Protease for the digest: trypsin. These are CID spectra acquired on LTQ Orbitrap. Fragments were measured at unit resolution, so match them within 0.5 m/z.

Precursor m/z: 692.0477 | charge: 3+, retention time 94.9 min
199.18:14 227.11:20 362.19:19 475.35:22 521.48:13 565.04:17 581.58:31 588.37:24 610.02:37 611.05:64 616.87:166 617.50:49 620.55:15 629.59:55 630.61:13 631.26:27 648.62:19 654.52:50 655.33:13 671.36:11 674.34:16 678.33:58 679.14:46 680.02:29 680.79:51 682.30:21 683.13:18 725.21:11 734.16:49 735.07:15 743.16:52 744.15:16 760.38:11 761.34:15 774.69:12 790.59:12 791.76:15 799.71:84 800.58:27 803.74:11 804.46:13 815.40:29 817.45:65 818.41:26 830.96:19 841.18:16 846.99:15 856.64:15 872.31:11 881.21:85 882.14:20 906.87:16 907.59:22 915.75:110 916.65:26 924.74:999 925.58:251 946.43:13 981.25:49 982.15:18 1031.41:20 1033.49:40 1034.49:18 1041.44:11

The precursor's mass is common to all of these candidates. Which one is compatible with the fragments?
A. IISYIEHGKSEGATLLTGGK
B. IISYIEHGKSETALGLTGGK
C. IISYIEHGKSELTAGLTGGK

(A)
Matching the b and y ions to the spectrum gives 24 for A, 22 for B and 21 for C.

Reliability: high
Labelled peaks:
475.35 → y5
581.58 → y12++
588.37 → y6
610.02 → y13++
616.87 → y18+++
629.59 → b11++
654.52 → y19+++
678.33 → y14++
743.16 → y15++
799.71 → y16++
817.45 → y9
818.41 → y9 isotope
881.21 → y17++
907.59 → b17++
915.75 → y18-H2O++
924.74 → y18++
981.25 → y19++
1033.49 → y11
1034.49 → y11 isotope